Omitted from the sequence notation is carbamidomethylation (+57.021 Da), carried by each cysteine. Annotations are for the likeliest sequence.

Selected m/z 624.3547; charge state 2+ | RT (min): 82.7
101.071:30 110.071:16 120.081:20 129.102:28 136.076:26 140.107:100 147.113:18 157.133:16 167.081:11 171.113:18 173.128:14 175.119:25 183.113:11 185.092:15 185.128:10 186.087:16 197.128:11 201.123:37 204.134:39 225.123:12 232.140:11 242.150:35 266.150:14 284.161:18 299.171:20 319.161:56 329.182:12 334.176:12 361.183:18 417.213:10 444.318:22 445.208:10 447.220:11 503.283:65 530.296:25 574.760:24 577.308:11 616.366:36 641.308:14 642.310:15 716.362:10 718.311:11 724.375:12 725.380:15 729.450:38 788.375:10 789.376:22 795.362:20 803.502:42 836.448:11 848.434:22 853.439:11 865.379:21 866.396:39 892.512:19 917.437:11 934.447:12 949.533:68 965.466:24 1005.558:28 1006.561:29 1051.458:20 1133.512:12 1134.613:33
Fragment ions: 147.113 y1 +K, 616.366 y5, 729.450 y6 +I, 892.512 y7 +Y, 1006.561 y8 +N, 242.150 b2 +QL, 129.102 y1-H2O, 225.123 b2-NH3, 101.071 a1, 136.076 immonium Y
Candidate: QLNYIQVELK
Probability: 0.95
Modified residues: none
Elemental formula: C57H94N14O17
Precursor mass error: +2.2 ppm
Share of listed intensity explained: 19%
Backbone bonds with an ion: 5 of 9
Protein: Fibroblast growth factor receptor substrate 3 (FRS3, O43559)
Protein positions: 414-423
Organism: Homo sapiens
Residues whose order the peaks leave open: Q1-L2, Q6-L9

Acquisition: The study covers Escherichia coli and Homo sapiens. The sample: strain: A549; material: cells; treatment: 4% formaldehyde fixation; dose: 1 mM labeling reagent; time: 30 min labeling; medium: Ham's F-12K with 10% FBS. Digestion of the proteins employed trypsin. Measured on Orbitrap Eclipse (HCD).